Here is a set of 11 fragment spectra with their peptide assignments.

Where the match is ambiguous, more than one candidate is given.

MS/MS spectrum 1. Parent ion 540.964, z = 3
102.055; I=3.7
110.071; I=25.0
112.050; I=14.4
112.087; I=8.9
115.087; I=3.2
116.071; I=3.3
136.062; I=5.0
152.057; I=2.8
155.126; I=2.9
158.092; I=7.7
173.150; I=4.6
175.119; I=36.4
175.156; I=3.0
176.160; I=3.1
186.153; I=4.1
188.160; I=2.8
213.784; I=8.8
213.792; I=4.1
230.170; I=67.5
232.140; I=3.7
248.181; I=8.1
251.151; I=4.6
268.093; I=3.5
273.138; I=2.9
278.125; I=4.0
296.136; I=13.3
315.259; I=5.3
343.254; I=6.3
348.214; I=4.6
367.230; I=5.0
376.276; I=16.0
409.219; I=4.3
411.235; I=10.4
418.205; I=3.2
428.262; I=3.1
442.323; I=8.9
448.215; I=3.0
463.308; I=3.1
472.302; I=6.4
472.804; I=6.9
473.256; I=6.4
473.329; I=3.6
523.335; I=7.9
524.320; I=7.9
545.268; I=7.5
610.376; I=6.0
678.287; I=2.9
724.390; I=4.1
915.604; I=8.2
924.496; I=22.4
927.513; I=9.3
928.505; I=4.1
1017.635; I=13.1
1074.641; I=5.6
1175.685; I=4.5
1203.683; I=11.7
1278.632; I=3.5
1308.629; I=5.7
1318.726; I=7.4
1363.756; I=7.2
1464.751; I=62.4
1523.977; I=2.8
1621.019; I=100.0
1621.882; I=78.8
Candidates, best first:
1. [+229.1629]-LK[+229.1629]NEMENER (prob. 90%)
Monoisotopic mass: 1619.8707 Da
Cleavages seen: 5 of 8
Protein: Cingulin-like protein 1 (CGNL1, Q0VF96)
Protein's organism: Homo sapiens
Peak annotations: 230.170 -> tag ion | 175.119 -> y1 | 1203.683 -> b6 | 112.087 -> immonium R-NH3 | 158.092 -> y1-NH3 | 472.804 -> b4++ isotope | 472.302 -> b4++ | 343.254 -> b1 | 1074.641 -> b5 | 315.259 -> a1 | 1175.685 -> a6 | 102.055 -> immonium E | 1278.632 -> y8 | 418.205 -> y3 | 678.287 -> y5

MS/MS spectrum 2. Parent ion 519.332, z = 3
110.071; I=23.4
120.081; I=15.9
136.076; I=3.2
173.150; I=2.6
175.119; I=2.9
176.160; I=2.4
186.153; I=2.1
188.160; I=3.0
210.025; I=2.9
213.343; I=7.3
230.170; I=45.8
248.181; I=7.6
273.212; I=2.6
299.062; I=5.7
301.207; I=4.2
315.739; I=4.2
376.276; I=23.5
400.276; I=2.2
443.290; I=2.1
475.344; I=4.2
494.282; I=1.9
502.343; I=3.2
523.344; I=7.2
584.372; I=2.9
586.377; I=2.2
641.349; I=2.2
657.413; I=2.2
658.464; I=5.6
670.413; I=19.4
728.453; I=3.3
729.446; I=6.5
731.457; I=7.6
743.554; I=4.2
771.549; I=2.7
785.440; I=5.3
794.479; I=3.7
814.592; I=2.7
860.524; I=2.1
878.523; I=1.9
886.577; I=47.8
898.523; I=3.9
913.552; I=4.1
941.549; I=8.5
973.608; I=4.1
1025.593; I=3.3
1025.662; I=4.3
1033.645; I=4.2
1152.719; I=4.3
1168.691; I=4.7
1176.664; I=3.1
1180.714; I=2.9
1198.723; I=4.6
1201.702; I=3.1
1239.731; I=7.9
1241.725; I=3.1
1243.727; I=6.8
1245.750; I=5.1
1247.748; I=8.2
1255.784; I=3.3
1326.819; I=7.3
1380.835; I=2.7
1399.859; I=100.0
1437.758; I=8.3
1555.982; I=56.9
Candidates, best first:
1. [+229.1629]-AK[+229.1629]LDFFK[+229.1629] (prob. 99%)
Monoisotopic mass: 1554.9742 Da
Cleavages seen: 6 of 6
Protein: Inhibitor of nuclear factor kappa-B kinase subunit beta (IKBKB, O14920)
Protein's organism: Homo sapiens
Peak annotations: 1555.982 -> parent | 886.577 -> b4 | 230.170 -> tag ion | 376.276 -> y1 | 670.413 -> y3 | 120.081 -> immonium F | 523.344 -> y2 | 658.464 -> b2 | 785.440 -> y4 | 1152.719 -> a6 | 743.554 -> a3 | 1033.645 -> b5 | 301.207 -> b1 | 898.523 -> y5 | 1255.784 -> y6 | 1180.714 -> b6 | 771.549 -> b3 | 273.212 -> a1 | 586.377 -> K[+229.1629]LD internal

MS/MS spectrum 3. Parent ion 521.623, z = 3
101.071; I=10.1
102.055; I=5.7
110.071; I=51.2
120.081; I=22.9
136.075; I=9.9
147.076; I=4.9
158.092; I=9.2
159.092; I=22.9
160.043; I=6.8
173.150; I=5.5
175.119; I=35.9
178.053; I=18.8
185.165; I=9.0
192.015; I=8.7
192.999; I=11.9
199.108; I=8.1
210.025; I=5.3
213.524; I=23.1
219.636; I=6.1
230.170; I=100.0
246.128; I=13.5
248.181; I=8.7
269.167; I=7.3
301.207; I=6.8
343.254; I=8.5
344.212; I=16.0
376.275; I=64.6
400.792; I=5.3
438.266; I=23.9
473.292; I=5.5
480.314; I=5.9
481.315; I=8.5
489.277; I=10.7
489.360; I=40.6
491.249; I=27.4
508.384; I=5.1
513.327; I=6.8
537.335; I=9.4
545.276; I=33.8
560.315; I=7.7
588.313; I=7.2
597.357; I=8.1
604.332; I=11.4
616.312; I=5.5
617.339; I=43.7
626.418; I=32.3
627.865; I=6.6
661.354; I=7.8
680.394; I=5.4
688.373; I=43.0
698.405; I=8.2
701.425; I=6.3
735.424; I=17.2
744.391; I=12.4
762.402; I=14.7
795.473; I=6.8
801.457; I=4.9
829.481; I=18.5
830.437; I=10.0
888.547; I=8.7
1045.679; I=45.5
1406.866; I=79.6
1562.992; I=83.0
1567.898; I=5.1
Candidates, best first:
1. [+229.1629]-NM[+15.9949]LGTLAGANSLR (prob. 99%)
Monoisotopic mass: 1561.8449 Da
Cleavages seen: 10 of 12
Protein: Plakophilin-1 (PKP1, Q13835)
Protein's organism: Homo sapiens
Peak annotations: 230.170 -> tag ion | 617.339 -> y6 | 688.373 -> y7 | 175.119 -> y1 | 491.249 -> b2 | 344.212 -> b1 | 762.402 -> b5 | 744.391 -> b5-H2O | 604.332 -> b3 | 489.277 -> y4 | 158.092 -> y1-NH3 | 698.405 -> b5-CH4SO | 597.357 -> b4-CH4SO | 661.354 -> b4 | 560.315 -> y5 | 801.457 -> y8

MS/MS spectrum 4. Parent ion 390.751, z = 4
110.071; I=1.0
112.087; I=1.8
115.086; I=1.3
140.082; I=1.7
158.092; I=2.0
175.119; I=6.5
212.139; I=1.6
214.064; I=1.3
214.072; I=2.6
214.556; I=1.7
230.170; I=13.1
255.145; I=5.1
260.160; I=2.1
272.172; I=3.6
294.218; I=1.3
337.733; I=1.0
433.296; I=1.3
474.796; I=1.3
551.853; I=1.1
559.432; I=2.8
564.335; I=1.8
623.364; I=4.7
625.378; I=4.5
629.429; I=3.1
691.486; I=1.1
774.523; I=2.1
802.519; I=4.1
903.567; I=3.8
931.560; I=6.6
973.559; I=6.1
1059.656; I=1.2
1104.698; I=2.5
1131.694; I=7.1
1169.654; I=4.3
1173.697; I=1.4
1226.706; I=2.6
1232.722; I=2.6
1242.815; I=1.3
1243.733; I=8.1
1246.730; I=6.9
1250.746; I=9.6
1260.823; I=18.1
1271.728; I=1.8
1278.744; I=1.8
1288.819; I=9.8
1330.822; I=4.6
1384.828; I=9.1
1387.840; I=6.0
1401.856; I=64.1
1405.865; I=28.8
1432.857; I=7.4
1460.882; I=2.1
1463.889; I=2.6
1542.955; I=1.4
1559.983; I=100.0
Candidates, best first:
1. [+229.1629]-K[+229.1629]SQEK[+229.1629]PR (prob. 90%)
Monoisotopic mass: 1558.9764 Da
Cleavages seen: 6 of 6
Protein: Aspartate--tRNA ligase, cytoplasmic (DARS1, P14868)
Protein's organism: Homo sapiens
Peak annotations: 1559.983 -> parent | 1260.823 -> a5 | 230.170 -> tag ion | 1288.819 -> b5 | 931.560 -> b4 | 175.119 -> y1 | 973.559 -> y6 | 255.145 -> y2-NH3 | 802.519 -> b3 | 903.567 -> a4 | 272.172 -> y2 | 629.429 -> y3 | 559.432 -> a1 | 774.523 -> a3 | 158.092 -> y1-NH3 | 112.087 -> immonium R-NH3 | 294.218 -> b1++ | 337.733 -> b2++

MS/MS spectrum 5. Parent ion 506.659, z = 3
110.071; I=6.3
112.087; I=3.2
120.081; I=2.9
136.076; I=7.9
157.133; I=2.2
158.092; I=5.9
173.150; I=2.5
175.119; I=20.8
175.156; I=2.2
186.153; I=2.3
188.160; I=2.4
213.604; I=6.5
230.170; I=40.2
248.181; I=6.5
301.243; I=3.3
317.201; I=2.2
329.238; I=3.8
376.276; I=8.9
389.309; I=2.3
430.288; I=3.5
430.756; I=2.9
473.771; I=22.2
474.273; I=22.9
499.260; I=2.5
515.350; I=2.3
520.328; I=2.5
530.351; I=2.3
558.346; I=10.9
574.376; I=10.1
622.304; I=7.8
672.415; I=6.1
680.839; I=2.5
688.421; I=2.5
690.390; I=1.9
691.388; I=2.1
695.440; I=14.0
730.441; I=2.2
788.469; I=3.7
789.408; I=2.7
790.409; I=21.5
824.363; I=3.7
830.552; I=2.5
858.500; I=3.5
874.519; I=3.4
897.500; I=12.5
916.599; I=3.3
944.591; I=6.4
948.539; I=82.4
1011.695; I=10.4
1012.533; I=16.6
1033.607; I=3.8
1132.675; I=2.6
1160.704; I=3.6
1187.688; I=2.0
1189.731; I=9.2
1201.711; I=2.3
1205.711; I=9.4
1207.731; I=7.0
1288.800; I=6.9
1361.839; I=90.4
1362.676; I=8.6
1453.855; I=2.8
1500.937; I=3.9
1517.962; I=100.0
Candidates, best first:
1. [+229.1629]-VGSK[+229.1629]NPTK[+229.1629] (prob. 90%)
Monoisotopic mass: 1516.9546 Da
Cleavages seen: 4 of 7
Protein: Laminin subunit alpha-4 (LAMA4, Q16363)
Protein's organism: Homo sapiens
Peak annotations: 1517.962 -> parent | 230.170 -> tag ion | 558.346 -> y6-NH3++ | 574.376 -> y3 | 1189.731 -> y7 | 376.276 -> y1 | 944.591 -> b5 | 329.238 -> b1 | 301.243 -> a1 | 916.599 -> a5 | 830.552 -> b4 | 688.421 -> y4

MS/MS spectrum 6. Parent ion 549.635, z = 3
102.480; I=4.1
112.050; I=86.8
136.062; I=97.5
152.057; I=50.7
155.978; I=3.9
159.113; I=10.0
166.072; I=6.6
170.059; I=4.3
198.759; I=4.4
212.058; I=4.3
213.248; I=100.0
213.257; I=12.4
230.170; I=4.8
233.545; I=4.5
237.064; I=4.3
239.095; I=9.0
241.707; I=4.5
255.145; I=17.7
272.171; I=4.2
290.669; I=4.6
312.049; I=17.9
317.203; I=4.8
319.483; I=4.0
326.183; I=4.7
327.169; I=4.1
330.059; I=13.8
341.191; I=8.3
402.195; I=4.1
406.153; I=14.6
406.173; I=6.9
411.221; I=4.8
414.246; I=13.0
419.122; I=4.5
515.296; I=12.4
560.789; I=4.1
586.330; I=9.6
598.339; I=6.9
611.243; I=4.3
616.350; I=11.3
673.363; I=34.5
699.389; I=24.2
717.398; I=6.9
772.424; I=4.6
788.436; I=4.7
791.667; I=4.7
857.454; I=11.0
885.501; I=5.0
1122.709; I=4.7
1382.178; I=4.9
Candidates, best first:
1. [+229.1629]-SPTTTASVSATAAPR (prob. 99%)
Monoisotopic mass: 1645.8838 Da
Cleavages seen: 10 of 14
Protein: ETS-related transcription factor Elf-2 (ELF2, Q15723)
Protein's organism: Homo sapiens
Peak annotations: 673.363 -> y7 | 699.389 -> b5-H2O | 255.145 -> y2-NH3 | 414.246 -> y4 | 515.296 -> b3 | 616.350 -> b4 | 857.454 -> b7-H2O | 586.330 -> y6 | 598.339 -> b4-H2O | 717.398 -> b5 | 317.203 -> b1 | 230.170 -> tag ion | 788.436 -> b6 | 326.183 -> y3-NH3 | 772.424 -> y8 | 272.171 -> y2

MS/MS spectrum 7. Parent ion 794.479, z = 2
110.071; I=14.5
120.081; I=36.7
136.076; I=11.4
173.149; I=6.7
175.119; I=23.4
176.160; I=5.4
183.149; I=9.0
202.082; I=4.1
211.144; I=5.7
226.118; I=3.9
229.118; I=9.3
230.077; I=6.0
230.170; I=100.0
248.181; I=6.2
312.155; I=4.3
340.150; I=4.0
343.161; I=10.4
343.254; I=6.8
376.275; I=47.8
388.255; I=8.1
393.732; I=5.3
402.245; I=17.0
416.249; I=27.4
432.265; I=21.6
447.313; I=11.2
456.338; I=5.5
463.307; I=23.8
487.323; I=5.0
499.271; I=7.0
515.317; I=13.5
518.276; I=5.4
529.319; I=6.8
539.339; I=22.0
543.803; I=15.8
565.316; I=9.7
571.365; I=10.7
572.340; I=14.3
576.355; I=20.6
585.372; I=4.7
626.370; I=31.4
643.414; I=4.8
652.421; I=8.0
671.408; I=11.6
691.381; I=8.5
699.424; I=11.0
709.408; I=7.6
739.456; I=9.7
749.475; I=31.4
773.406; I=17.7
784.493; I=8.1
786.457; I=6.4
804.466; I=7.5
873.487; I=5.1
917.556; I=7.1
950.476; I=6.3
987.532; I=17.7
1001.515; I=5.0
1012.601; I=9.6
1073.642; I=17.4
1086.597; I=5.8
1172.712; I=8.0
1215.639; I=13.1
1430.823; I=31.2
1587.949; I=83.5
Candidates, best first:
1. [+229.1629]-WVGVILDEAK[+229.1629] (prob. 99%)
Monoisotopic mass: 1586.9438 Da
Cleavages seen: 9 of 9
Protein: Dynactin subunit 1 (DCTN1, Q14203)
Protein's organism: Homo sapiens
Peak annotations: 230.170 -> tag ion | 1587.949 -> parent | 376.275 -> y1 | 416.249 -> b1 | 576.355 -> y3 | 1073.642 -> y8 | 572.340 -> b3 | 515.317 -> b2 | 671.408 -> b4 | 447.313 -> y2 | 1012.601 -> b7 | 691.381 -> y4 | 388.255 -> a1 | 784.493 -> b5 | 1172.712 -> y9 | 804.466 -> y5 | 917.556 -> y6 | 786.457 -> y5-H2O | 393.732 -> y5-H2O++ | 487.323 -> a2 | 643.414 -> a4

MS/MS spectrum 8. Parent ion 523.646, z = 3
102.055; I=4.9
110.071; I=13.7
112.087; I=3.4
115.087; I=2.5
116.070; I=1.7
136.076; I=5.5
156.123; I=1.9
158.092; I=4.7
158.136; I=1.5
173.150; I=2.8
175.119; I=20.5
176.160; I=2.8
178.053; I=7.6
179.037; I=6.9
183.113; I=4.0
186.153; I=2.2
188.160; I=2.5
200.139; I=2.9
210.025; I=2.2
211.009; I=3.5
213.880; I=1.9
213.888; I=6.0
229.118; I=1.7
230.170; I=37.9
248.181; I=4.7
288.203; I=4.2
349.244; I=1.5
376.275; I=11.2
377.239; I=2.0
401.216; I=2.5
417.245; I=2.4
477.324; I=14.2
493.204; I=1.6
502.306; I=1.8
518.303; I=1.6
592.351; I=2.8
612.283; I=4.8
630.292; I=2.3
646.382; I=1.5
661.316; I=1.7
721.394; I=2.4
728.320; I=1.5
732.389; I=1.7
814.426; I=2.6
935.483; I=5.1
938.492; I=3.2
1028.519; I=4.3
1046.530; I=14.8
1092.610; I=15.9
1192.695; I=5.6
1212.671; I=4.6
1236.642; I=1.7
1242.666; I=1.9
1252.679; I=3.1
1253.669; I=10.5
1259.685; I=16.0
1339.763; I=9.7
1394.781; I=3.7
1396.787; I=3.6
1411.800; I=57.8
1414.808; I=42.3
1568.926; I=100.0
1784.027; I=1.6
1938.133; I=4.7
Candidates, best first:
1. [+229.1629]-FNK[+229.1629]EDTK[+229.1629] (prob. 90%)
Monoisotopic mass: 1567.9178 Da
Cleavages seen: 5 of 6
Protein: Serpin B3 (SERPINB3, P29508)
Protein's organism: Homo sapiens
Peak annotations: 1568.926 -> parent | 230.170 -> tag ion | 1092.610 -> b5 | 477.324 -> y2 | 376.275 -> y1 | 1192.695 -> y6 | 102.055 -> immonium E | 592.351 -> y3 | 721.394 -> y4 | 377.239 -> b1 | 349.244 -> a1

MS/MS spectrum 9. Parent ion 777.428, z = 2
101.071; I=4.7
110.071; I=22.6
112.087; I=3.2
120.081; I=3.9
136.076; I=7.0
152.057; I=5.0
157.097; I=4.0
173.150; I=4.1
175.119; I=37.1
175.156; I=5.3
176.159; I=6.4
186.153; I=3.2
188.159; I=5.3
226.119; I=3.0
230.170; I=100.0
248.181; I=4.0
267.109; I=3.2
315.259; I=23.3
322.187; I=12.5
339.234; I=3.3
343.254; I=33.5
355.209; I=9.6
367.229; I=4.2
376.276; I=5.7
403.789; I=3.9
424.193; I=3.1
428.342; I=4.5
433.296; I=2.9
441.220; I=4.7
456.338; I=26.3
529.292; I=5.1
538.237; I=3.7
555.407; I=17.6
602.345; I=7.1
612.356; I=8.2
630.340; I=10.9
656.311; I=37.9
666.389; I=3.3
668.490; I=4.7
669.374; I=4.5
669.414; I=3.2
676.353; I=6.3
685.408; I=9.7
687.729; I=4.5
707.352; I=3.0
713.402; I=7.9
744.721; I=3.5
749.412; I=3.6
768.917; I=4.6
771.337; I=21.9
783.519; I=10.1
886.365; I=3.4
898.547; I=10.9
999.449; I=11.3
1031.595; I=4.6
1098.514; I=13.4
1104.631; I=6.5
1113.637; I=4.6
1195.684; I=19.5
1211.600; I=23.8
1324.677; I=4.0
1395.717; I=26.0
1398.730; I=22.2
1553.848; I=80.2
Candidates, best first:
1. [+229.1629]-ILVLDDTNHER (prob. 99%)
Monoisotopic mass: 1552.8412 Da
Cleavages seen: 8 of 10
Protein: 2',3'-cyclic-nucleotide 3'-phosphodiesterase (CNP, P09543)
Protein's organism: Homo sapiens
Peak annotations: 230.170 -> tag ion | 1553.848 -> parent | 656.311 -> y5 | 175.119 -> y1 | 343.254 -> b1 | 456.338 -> b2 | 1211.600 -> y10 | 315.259 -> a1 | 110.071 -> immonium H | 771.337 -> y6 | 555.407 -> b3 | 1098.514 -> y9 | 999.449 -> y8 | 898.547 -> b6 | 783.519 -> b5 | 441.220 -> y3 | 668.490 -> b4 | 768.917 -> parent-NH3++ | 1113.637 -> b8 | 428.342 -> a2 | 538.237 -> y4-NH3 | 886.365 -> y7 | 112.087 -> immonium R-NH3 | 267.109 -> HE internal | 424.193 -> y3-NH3

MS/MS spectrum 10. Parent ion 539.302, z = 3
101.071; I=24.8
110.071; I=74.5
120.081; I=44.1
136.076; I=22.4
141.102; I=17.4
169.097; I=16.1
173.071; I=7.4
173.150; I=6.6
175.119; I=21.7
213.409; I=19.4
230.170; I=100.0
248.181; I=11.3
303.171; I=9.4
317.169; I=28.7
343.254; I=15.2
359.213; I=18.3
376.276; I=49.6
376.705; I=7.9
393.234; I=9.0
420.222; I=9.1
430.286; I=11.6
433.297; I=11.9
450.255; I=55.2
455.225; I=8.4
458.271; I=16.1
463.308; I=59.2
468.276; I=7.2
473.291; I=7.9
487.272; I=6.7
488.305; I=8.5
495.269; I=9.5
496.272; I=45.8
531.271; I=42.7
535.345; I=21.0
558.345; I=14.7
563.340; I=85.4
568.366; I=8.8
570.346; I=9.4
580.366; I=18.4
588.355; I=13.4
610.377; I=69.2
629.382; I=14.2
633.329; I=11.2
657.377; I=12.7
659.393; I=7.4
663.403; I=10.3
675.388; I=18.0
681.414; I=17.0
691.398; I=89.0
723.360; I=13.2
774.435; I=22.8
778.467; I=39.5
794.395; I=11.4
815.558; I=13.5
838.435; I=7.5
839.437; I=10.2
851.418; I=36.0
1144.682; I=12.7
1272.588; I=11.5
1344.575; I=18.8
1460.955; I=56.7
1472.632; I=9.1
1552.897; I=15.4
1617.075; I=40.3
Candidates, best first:
1. [+229.1629]-YGIQM[+15.9949]PAFSK[+229.1629] (prob. 99%)
Monoisotopic mass: 1614.8845 Da
Cleavages seen: 9 of 9
Protein: Ras GTPase-activating-like protein IQGAP1 (IQGAP1, P46940)
Protein's organism: Homo sapiens
Peak annotations: 230.170 -> tag ion | 691.398 -> b4 | 563.340 -> b3 | 610.377 -> y3 | 463.308 -> y2 | 450.255 -> b2 | 376.276 -> y1 | 120.081 -> immonium F | 778.467 -> y5 | 101.071 -> immonium Q | 774.435 -> b5-CH4SO | 136.076 -> immonium Y | 535.345 -> a3 | 681.414 -> y4 | 663.403 -> y4-H2O | 393.234 -> b1 | 838.435 -> b5

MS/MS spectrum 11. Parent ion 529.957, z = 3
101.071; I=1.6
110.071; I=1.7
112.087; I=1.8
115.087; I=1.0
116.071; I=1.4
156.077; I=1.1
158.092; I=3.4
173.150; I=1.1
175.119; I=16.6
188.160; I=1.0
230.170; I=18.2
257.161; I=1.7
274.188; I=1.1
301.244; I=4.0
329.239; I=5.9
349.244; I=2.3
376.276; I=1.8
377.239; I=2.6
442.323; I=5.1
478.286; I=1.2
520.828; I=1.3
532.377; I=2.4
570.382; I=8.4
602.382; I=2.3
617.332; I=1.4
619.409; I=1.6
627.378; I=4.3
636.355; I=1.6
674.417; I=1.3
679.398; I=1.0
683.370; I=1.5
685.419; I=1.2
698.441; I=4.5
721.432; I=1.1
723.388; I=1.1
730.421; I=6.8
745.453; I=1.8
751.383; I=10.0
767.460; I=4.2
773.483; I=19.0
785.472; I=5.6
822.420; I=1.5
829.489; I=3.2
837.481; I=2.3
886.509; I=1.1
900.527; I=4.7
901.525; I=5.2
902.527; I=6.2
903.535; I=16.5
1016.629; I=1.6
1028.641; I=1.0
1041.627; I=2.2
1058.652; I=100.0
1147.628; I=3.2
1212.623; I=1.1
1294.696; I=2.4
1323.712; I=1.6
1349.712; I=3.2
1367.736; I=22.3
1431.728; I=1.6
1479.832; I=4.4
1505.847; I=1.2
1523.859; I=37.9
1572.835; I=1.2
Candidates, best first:
1. [+229.1629]-FTTGDAM[+15.9949]SK[+229.1629]R (prob. 90%)
Monoisotopic mass: 1586.8492 Da
Cleavages seen: 8 of 9
Protein: Coactosin-like protein (COTL1, Q14019)
Protein's organism: Homo sapiens
Peak annotations: 773.483 -> y5-CH4SO | 230.170 -> tag ion | 175.119 -> y1 | 751.383 -> b5 | 158.092 -> y1-NH3 | 1147.628 -> y9-CH4SO | 377.239 -> b1 | 532.377 -> y2 | 602.382 -> y3-NH3 | 837.481 -> y5 | 349.244 -> a1 | 112.087 -> immonium R-NH3 | 636.355 -> b4 | 619.409 -> y3 | 822.420 -> b6 | 478.286 -> b2 | 723.388 -> a5

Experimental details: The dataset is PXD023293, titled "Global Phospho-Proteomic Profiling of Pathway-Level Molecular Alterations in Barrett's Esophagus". The sample was obtained from Homo sapiens. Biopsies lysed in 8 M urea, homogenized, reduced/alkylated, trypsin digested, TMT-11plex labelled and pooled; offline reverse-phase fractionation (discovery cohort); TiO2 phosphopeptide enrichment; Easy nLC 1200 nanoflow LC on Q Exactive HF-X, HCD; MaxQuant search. Digestion protease: trypsin. Run on Q Exactive HF-X. Where isotope peaks gave a fragment's charge, it was converted to its singly charged m/z.